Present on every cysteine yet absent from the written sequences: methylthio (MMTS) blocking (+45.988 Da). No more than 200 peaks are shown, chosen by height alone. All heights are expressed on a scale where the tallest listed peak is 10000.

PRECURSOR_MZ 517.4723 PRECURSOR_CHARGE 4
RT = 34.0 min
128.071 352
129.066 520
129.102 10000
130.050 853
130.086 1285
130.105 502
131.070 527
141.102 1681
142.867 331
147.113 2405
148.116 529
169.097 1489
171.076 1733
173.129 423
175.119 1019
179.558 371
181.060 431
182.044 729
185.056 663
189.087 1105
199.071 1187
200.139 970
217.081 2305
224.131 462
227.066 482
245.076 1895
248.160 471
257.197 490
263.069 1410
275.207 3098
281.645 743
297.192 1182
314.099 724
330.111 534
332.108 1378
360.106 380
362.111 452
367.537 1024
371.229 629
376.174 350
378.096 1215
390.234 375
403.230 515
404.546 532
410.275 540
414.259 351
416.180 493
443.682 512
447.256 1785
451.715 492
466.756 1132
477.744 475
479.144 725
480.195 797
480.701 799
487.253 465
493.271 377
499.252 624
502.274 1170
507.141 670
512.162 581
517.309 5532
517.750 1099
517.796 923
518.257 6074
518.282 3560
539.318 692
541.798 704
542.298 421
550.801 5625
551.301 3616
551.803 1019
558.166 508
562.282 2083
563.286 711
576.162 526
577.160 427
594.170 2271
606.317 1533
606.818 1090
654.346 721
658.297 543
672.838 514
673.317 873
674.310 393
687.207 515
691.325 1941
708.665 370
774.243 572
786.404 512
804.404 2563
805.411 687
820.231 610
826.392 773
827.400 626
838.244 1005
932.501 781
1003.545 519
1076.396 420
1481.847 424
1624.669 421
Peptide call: TDDM[Oxidation]DEDEPAKLEN[Deamidated]GDKK
Assignment confidence: 99%
Modified residues: oxidation on M4 and deamidation on N14
Calculated mass: 2065.8634 Da
Precursor mass error: -1.6 ppm
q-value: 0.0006
Source protein: Nucleolar protein 56 (AXG93_2415s1090, A0A176VUP9)
Residues: 480-497
Protein's organism: Marchantia polymorpha
Observed mass: 2065.860 Da
Ion assignments:
- y(1), 147.113
- y(2), 275.207
- y(3), 390.234
- y(4), 447.256
- y(4)++, 224.131
- y(5), 562.282
- y(5)++, 281.645
- y(6), 691.325
- y(7), 804.404
- y(8), 932.501
- y(8)++, 466.756
- y(9), 1003.545
- y(9)++, 502.274
- y(10)++, 550.801
- y(10)+++, 367.537
- y(12)++, 672.838
- b(2), 217.081
- b(3), 332.108
- b(4), 479.144
- b(5), 594.170
- b(7), 838.244
- y(1)-H2O, 129.102
- y(1)-NH3, 130.086
- y(2)-H2O, 257.197
- y(6)-H2O, 673.317
- y(7)-H2O, 786.404
- y(9)-H2O++, 493.271
- y(10)-H2O++, 541.798
- y(11)-H2O++, 606.317
- b(2)-H2O, 199.071
- b(3)-H2O, 314.099
- b(5)-H2O, 576.162
- b(7)-CH4SO, 774.243
- b(7)-H2O, 820.231
- a(2), 189.087
- internal-PA-CO, 141.102
- internal-PA, 169.097
- internal-AK, 200.139
- internal-DE-H2O, 227.066
- internal-DE, 245.076
- internal-DM[Oxidation], 263.069
- internal-PAK, 297.192
- internal-DED, 360.106
- internal-KLE, 371.229
- internal-DDM[Oxidation], 378.096
- internal-PAKL, 410.275
- internal-N[Deamidated]GDK, 416.180
- internal-DM[Oxidation]DE, 507.141
- internal-PAKLE, 539.318
- internal-PAKLEN[Deamidated], 654.346
- y(1)-H2O iso1, 130.105
- y(1) iso1, 148.116
- y(10)-H2O++ iso1, 542.298
- y(10)++ iso1, 551.301
- y(10)++ iso2, 551.803
- y(5) iso1, 563.286
- y(11)-H2O++ iso1, 606.818
- y(7) iso1, 805.411

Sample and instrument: Source organism: Marchantia polymorpha. Protein digestion was performed with trypsin. Instrument: Orbitrap Exploris 480 (fragmentation by HCD).